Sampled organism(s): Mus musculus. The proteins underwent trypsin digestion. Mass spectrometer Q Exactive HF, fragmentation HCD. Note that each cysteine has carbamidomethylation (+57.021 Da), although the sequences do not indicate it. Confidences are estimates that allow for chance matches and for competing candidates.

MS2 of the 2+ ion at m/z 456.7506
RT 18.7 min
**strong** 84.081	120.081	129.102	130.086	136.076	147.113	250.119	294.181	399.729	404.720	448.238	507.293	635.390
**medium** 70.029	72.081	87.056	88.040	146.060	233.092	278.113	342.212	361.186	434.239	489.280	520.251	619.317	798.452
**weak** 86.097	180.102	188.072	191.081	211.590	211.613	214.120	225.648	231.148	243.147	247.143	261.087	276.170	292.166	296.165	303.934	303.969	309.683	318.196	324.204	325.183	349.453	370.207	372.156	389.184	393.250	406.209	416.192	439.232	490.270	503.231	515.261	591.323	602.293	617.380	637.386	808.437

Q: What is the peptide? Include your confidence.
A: NYKNVFK
Confidence: 0.99

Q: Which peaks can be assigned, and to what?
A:
* 147.11 = y(1)
* 294.18 = y(2)
* 393.25 = y(3)
* 507.29 = y(4)
* 635.39 = y(5)
* 318.20 = y(5)²⁺
* 798.45 = y(6)
* 399.73 = y(6)²⁺
* 278.11 = b(2)
* 406.21 = b(3)
* 520.25 = b(4)
* 619.32 = b(5)
* 129.10 = y(1)-H2O
* 130.09 = y(1)-NH3
* 276.17 = y(2)-H2O
* 489.28 = y(4)-H2O
* 490.27 = y(4)-NH3
* 309.68 = y(5)-NH3²⁺
* 261.09 = b(2)-NH3
* 389.18 = b(3)-NH3
* 602.29 = b(5)-NH3
* 87.06 = a(1)
* 250.12 = a(2)
* 591.32 = a(5)
* 448.24 = prec-NH3²⁺
* 214.12 = internal-NV
* 243.15 = internal-KN
* 247.14 = internal-VF
* 292.17 = internal-YK
* 342.21 = internal-KNV
* 361.19 = internal-NVF
* 72.08 = immonium V
* 84.08 = immonium K-NH3
* 120.08 = immonium F
* 136.08 = immonium Y

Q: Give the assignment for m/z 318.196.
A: The peak at m/z 318.196 is the ion y(5)²⁺, which here means the last 5 residues (KNVFK), charge 2+.

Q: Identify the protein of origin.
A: Calsequestrin-1 (Casq1, O09165), residues 56 to 62.

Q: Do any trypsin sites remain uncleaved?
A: Yes, 1: after K3.